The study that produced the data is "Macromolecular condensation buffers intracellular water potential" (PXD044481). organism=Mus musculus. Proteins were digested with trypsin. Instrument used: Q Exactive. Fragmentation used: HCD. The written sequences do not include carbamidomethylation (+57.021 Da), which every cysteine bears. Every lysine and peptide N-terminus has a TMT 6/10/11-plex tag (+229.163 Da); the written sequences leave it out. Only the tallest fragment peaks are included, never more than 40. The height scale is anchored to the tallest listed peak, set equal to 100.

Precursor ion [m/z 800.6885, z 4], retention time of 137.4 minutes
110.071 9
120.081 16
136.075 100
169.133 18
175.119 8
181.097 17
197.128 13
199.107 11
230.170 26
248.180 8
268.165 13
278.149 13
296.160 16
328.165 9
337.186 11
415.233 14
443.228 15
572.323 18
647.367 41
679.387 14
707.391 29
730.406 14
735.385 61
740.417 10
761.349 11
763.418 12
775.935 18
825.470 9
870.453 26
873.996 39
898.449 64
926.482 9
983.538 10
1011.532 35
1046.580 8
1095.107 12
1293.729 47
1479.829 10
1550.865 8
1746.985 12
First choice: TGPSYYLPPTFPVASVPCKPGGPVPR (fairly confident, 90%)
Chemical formula: C144[13C]8H233N33[15N]2O38S
Calculated monoisotopic mass: 3198.7306 Da
Matched intensity: 92%
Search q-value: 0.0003
Protein: Phosphoribosylformylglycinamidine synthase (Pfas, Q5SUR0)
Residues: 1038-1063
Organism: Mus musculus
Residues whose order the peaks leave open: T1-S4, P9-F11, S15-V16, P17-K19, P20-P25
Peak identities: 175.119 y1, 679.387 y7, 1293.729 y10, 647.367 y10++, 1479.829 y12, 740.417 y12++, 1550.865 y13, 775.935 y13++, 825.470 y14++, 1746.985 y15, 873.996 y15++, 1046.580 y18++, 1095.107 y19++, 730.406 y19+++, 572.323 b4, 735.385 b5, 898.449 b6, 1011.532 b7, 707.391 a5, 870.453 a6, 983.538 a7, 169.133 internal PV-CO, 181.097 internal PT-H2O, 197.128 internal PV, 199.107 internal PT, 268.165 internal PVA, 278.149 internal PPT-H2O, 296.160 internal PPT, 415.233 internal FPVA, 443.228 internal PPTF, 120.081 F immonium, 136.075 Y immonium, 230.170 intact tag